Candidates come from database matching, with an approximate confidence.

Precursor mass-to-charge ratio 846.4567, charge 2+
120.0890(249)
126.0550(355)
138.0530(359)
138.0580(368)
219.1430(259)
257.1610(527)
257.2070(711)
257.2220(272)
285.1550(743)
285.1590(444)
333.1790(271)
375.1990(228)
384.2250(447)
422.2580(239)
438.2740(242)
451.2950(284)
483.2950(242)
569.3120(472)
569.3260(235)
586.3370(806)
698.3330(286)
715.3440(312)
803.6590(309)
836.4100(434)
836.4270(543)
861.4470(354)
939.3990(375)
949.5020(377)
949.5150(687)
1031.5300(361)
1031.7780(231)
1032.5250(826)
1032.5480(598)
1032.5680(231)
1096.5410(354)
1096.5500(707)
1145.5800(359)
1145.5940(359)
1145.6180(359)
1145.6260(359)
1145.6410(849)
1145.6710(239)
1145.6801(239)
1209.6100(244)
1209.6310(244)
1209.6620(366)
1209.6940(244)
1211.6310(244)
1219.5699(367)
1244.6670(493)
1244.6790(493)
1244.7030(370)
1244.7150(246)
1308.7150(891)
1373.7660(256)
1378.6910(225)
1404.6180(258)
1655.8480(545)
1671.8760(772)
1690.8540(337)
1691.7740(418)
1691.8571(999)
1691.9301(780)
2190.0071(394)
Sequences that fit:
1) GNIVVIM[+15.9949]ISYPKGRE, 99%
Theoretical neutral mass: 1690.9076 Da
Error: -5.2 ppm
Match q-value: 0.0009
From protein: E3 ubiquitin-protein ligase RNF149 (RNF149, Q8NC42)
Residues: 156-170
Species: Homo sapiens
Neutral mass: 1690.899 Da
Peak assignments:
1308.72 y11
1145.64 y10-CH4SO
586.34 y5
1691.93 precursor
285.16 b3
1096.55 y9
949.52 y8
1032.55 y9-CH4SO
836.43 y7
257.16 a3
569.31 y5-NH3
384.23 b4
1244.70 y11-CH4SO
1209.63 y10
483.30 b5

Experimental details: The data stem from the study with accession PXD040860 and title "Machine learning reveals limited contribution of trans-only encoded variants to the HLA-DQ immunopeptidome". The specimen is from Homo sapiens. The sample: run type: fraction series; strain: IHW09084; material: HLA-homozygous B lymphoblastoid cells; medium: RPMI with 15% fetal bovine serum and sodium pyruvate; extract: HLA-DQ-bound peptides (SPVL3 antibody affinity eluate); fraction: RP-HPLC fraction 23. Protease digestion: not performed. These spectra were measured on TripleTOF 5600.